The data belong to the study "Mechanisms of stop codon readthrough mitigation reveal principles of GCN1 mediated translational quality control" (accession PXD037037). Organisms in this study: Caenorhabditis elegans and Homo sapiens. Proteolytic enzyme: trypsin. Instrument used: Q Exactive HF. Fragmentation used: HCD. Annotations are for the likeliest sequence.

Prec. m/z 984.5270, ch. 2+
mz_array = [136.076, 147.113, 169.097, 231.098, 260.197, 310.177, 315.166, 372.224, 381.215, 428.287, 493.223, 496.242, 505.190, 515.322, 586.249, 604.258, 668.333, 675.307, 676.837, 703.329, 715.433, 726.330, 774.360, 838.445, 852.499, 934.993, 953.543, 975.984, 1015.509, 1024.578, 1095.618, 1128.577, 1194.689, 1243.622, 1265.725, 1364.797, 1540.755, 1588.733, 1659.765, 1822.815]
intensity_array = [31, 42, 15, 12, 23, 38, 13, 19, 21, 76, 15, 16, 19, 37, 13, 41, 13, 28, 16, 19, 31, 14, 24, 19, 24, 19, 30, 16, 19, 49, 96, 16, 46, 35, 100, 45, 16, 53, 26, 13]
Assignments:
ion	m/z
y1+ +K	147.113
y2+ +L	260.197
y4+ +PA	428.287
y5+ +S	515.322
y7+ +SL	715.433
y8+ +H	852.499
y9+ +T	953.543
y10+ +A	1024.578
y11+ +A	1095.618
y12+ +V	1194.689
y13+ +A	1265.725
y14+ +V	1364.797
y19++	934.993
b6+	604.258
b7+ +V	703.329
b8+ +A	774.360
b11+ +VAA	1015.509
b16+	1540.755
b6-H2O+	586.249
internal-PA	169.097
internal-SQV	315.166
First choice: VN(deam)SSSQVAVAATHSLSPALK (confidence 0.80); VNSSSQ(deam)VAVAATHSLSPALK (confidence 0.15)
The fragments leave the site open.